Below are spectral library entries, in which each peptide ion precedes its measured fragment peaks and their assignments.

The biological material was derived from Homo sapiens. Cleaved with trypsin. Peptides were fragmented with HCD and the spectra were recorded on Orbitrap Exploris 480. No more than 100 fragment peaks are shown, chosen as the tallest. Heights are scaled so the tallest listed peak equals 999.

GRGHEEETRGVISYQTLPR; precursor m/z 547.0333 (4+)
Mz 120.081 Int 76
Mz 129.102 Int 209
Mz 130.086 Int 50
Mz 136.076 Int 999 [immonium Y]
Mz 145.097 Int 115
Mz 147.113 Int 72
Mz 169.134 Int 96
Mz 173.092 Int 60
Mz 173.129 Int 135 [int IS-CO]
Mz 175.119 Int 249 [y1]
Mz 190.611 Int 125
Mz 197.128 Int 75 [int TL-H2O]
Mz 201.123 Int 73 [int IS]
Mz 215.140 Int 103 [int TL]
Mz 223.108 Int 148
Mz 228.452 Int 92
Mz 228.484 Int 124
Mz 237.125 Int 62
Mz 255.145 Int 189 [y2-NH3]
Mz 258.100 Int 56
Mz 265.118 Int 61
Mz 269.129 Int 60 [b5^2]
Mz 272.172 Int 350 [y2]
Mz 275.126 Int 209
Mz 282.119 Int 65
Mz 298.679 Int 81 [y5-H2O^2]
Mz 302.115 Int 80
Mz 303.178 Int 87
Mz 311.123 Int 63
Mz 333.650 Int 74 [b6^2]
Mz 359.188 Int 64
Mz 385.254 Int 143 [y3]
Mz 394.200 Int 109
Mz 403.528 Int 108 [b11^3]
Mz 408.210 Int 131 [b4]
Mz 410.720 Int 102
Mz 440.238 Int 89
Mz 441.231 Int 83 [b12^3]
Mz 450.220 Int 51
Mz 459.244 Int 75
Mz 464.228 Int 67
Mz 464.298 Int 237
Mz 464.566 Int 74
Mz 470.233 Int 100 [b13^3]
Mz 486.303 Int 656 [y4]
Mz 504.950 Int 97
Mz 523.261 Int 84
Mz 541.957 Int 194
Mz 542.283 Int 88
Mz 548.782 Int 51
Mz 555.261 Int 71 [b10^2]
Mz 568.294 Int 110
Mz 579.308 Int 67
Mz 590.794 Int 271
Mz 596.351 Int 65 [y5-H2O]
Mz 596.807 Int 288
Mz 597.328 Int 398 [y5-NH3]
Mz 603.223 Int 187
Mz 604.791 Int 374 [b11^2]
Mz 614.359 Int 361 [y5]
Mz 621.234 Int 215
Mz 636.343 Int 91
Mz 645.333 Int 184
Mz 647.334 Int 213
Mz 661.335 Int 283 [b12^2]
Mz 666.303 Int 82 [b6]
Mz 677.841 Int 63
Mz 678.858 Int 72
Mz 682.852 Int 74
Mz 684.370 Int 54
Mz 687.343 Int 54
Mz 689.848 Int 96
Mz 690.852 Int 224
Mz 695.845 Int 439 [b13-H2O^2]
Mz 698.332 Int 104
Mz 704.849 Int 609 [b13^2]
Mz 715.301 Int 127
Mz 721.833 Int 101
Mz 722.347 Int 60
Mz 723.377 Int 234
Mz 724.700 Int 61
Mz 725.378 Int 97
Mz 730.829 Int 55
Mz 733.875 Int 102
Mz 734.383 Int 149
Mz 760.402 Int 78 [y13^2]
Mz 763.363 Int 77
Mz 772.384 Int 309
Mz 777.408 Int 77
Mz 786.381 Int 209 [b14^2]
Mz 795.365 Int 56
Mz 798.386 Int 155
Mz 824.936 Int 66 [y14^2]
Mz 828.393 Int 61
Mz 850.406 Int 101 [b15^2]
Mz 864.453 Int 61 [y7]
Mz 899.433 Int 328
Mz 998.501 Int 93
Mz 1095.552 Int 183
Mz 1192.599 Int 85
Confidence in the match: very high, 99%

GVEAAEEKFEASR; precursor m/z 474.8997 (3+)
Mz 120.081 Int 136 [immonium F]
Mz 127.086 Int 42
Mz 129.066 Int 27
Mz 129.102 Int 999 [a2]
Mz 130.087 Int 62
Mz 136.076 Int 229
Mz 136.088 Int 16
Mz 141.102 Int 27
Mz 143.081 Int 38 [int AA]
Mz 143.118 Int 35
Mz 147.113 Int 59
Mz 155.081 Int 59
Mz 157.097 Int 140 [b2]
Mz 157.133 Int 19
Mz 158.093 Int 23 [y1-NH3]
Mz 169.134 Int 45
Mz 172.113 Int 17
Mz 173.092 Int 55 [int EA-CO]
Mz 175.119 Int 159 [y1]
Mz 180.102 Int 38
Mz 183.077 Int 25 [int EA-H2O]
Mz 183.149 Int 53
Mz 185.092 Int 15
Mz 197.129 Int 20
Mz 201.087 Int 94 [int EA]
Mz 201.123 Int 18
Mz 202.635 Int 43
Mz 204.135 Int 18
Mz 209.104 Int 20
Mz 211.144 Int 18
Mz 213.087 Int 16
Mz 217.137 Int 24
Mz 223.156 Int 19
Mz 226.119 Int 28
Mz 226.155 Int 26
Mz 228.469 Int 64
Mz 233.131 Int 50
Mz 235.145 Int 20
Mz 240.134 Int 61
Mz 241.082 Int 17
Mz 242.186 Int 22
Mz 244.166 Int 19
Mz 245.096 Int 18
Mz 245.126 Int 17 [y2-NH3]
Mz 249.158 Int 18
Mz 251.150 Int 23
Mz 261.127 Int 27
Mz 262.151 Int 19 [y2]
Mz 272.125 Int 41 [int EAA]
Mz 286.139 Int 19 [b3]
Mz 308.676 Int 21
Mz 311.173 Int 22
Mz 327.204 Int 27
Mz 330.129 Int 19 [int AEE]
Mz 333.189 Int 57 [y3]
Mz 339.240 Int 18
Mz 369.201 Int 29 [y6^2]
Mz 372.527 Int 15
Mz 391.199 Int 57
Mz 400.717 Int 19
Mz 404.260 Int 25
Mz 413.698 Int 28
Mz 417.248 Int 32
Mz 424.717 Int 40 [y7-H2O^2]
Mz 433.720 Int 35 [y7^2]
Mz 440.242 Int 18
Mz 449.247 Int 36
Mz 451.749 Int 27
Mz 452.246 Int 29
Mz 452.321 Int 15
Mz 462.229 Int 86 [y4]
Mz 470.239 Int 22
Mz 480.235 Int 25
Mz 489.235 Int 61 [y8-H2O^2]
Mz 498.242 Int 22 [y8^2]
Mz 507.293 Int 15
Mz 518.230 Int 15
Mz 519.287 Int 16
Mz 533.760 Int 86 [y9^2]
Mz 534.254 Int 39 [int EEKF]
Mz 558.287 Int 19
Mz 569.273 Int 74 [y10^2]
Mz 584.296 Int 16
Mz 609.297 Int 198 [y5]
Mz 616.345 Int 144
Mz 624.795 Int 63 [b12^2]
Mz 633.803 Int 60 [y11^2]
Mz 644.385 Int 20
Mz 689.329 Int 32
Mz 729.425 Int 52
Mz 737.396 Int 117 [y6]
Mz 800.434 Int 29
Mz 833.487 Int 24
Mz 857.522 Int 44
Mz 866.432 Int 113 [y7]
Mz 897.484 Int 33
Mz 904.542 Int 19
Mz 995.483 Int 49 [y8]
Mz 1066.521 Int 30 [y9]
Mz 1067.507 Int 17
Confidence in the match: very high, 99%

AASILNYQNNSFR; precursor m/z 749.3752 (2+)
Mz 120.081 Int 187 [immonium F]
Mz 129.067 Int 29
Mz 129.102 Int 368
Mz 130.065 Int 38
Mz 130.086 Int 67
Mz 136.076 Int 211 [immonium Y]
Mz 143.082 Int 184 [b2]
Mz 147.113 Int 135
Mz 155.118 Int 54
Mz 158.093 Int 38 [y1-NH3]
Mz 159.076 Int 57 [int AS]
Mz 159.093 Int 92
Mz 169.134 Int 35
Mz 171.113 Int 36
Mz 173.129 Int 250 [int SI-CO]
Mz 175.119 Int 236 [y1]
Mz 183.150 Int 96
Mz 185.092 Int 84
Mz 197.093 Int 33
Mz 199.108 Int 29
Mz 199.180 Int 59 [int IL-CO]
Mz 201.088 Int 37
Mz 201.124 Int 140 [int SI]
Mz 207.112 Int 130
Mz 209.103 Int 31
Mz 211.144 Int 64
Mz 212.103 Int 260 [b3-H2O]
Mz 215.140 Int 30
Mz 226.122 Int 60
Mz 226.154 Int 72
Mz 227.176 Int 31 [int IL]
Mz 228.135 Int 78 [int LN]
Mz 228.456 Int 55
Mz 228.489 Int 32
Mz 230.114 Int 337 [b3]
Mz 235.120 Int 60
Mz 242.151 Int 36
Mz 244.166 Int 76
Mz 254.149 Int 73
Mz 280.167 Int 33
Mz 297.193 Int 161
Mz 315.203 Int 109 [a4]
Mz 322.187 Int 53 [y2]
Mz 325.187 Int 296 [b4-H2O]
Mz 326.178 Int 40
Mz 341.222 Int 81
Mz 343.197 Int 110 [b4]
Mz 344.147 Int 45
Mz 385.244 Int 29 [int ASIL]
Mz 409.221 Int 79 [y3]
Mz 438.271 Int 36 [b5-H2O]
Mz 456.209 Int 60
Mz 511.300 Int 32
Mz 523.261 Int 81 [y4]
Mz 525.297 Int 43
Mz 551.286 Int 32
Mz 620.273 Int 55 [y5-NH3]
Mz 637.305 Int 206 [y5]
Mz 658.359 Int 29
Mz 671.699 Int 39
Mz 684.865 Int 59
Mz 688.390 Int 29
Mz 716.932 Int 40
Mz 726.924 Int 31
Mz 732.418 Int 46
Mz 742.379 Int 30
Mz 743.358 Int 29
Mz 747.357 Int 36 [y6-H2O]
Mz 753.928 Int 28
Mz 757.352 Int 68
Mz 765.364 Int 396 [y6]
Mz 768.388 Int 31
Mz 779.455 Int 62
Mz 799.433 Int 46
Mz 837.979 Int 85
Mz 838.479 Int 107
Mz 858.462 Int 39
Mz 891.438 Int 31
Mz 892.460 Int 36
Mz 893.515 Int 65
Mz 911.398 Int 53 [y7-NH3]
Mz 912.543 Int 44
Mz 928.427 Int 498 [y7]
Mz 938.436 Int 29
Mz 975.522 Int 29
Mz 983.443 Int 168
Mz 1025.444 Int 139 [y8-NH3]
Mz 1042.470 Int 999 [y8]
Mz 1049.576 Int 39
Mz 1053.447 Int 75
Mz 1097.484 Int 54
Mz 1138.527 Int 108 [y9-NH3]
Mz 1155.554 Int 826 [y9]
Mz 1157.547 Int 41
Mz 1158.586 Int 40
Mz 1159.562 Int 30
Mz 1166.527 Int 83
Mz 1245.702 Int 56
Mz 1268.638 Int 80 [y10]
Mz 1355.666 Int 95 [y11]
Confidence in the match: very high, 99%